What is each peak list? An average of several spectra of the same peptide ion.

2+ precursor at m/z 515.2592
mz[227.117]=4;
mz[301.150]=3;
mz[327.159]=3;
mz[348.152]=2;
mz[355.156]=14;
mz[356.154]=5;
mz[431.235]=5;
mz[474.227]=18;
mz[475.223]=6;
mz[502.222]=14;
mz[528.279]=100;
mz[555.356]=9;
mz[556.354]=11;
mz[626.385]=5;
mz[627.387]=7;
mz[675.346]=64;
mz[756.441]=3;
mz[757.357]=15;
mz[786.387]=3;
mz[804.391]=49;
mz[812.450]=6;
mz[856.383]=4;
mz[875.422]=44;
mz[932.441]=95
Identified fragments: [(327.159, "a4"), (348.152, "int AEF"), (355.156, "b4"), (356.154, "b4 isotope"), (431.235, "y4"), (474.227, "a5"), (475.223, "a5 isotope"), (502.222, "b5"), (528.279, "y5"), (675.346, "y6"), (786.387, "y7-H2O"), (804.391, "y7"), (875.422, "y8"), (932.441, "y9")]
Likeliest peptide: PGAEFPNAAR 0.99
Elemental formula: C45H68N14O14
Backbone bonds with an ion: 6 of 9
Order not fixed by the main ion series: N7-R10

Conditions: organism=Zea mays. Method used for fragmentation: CID.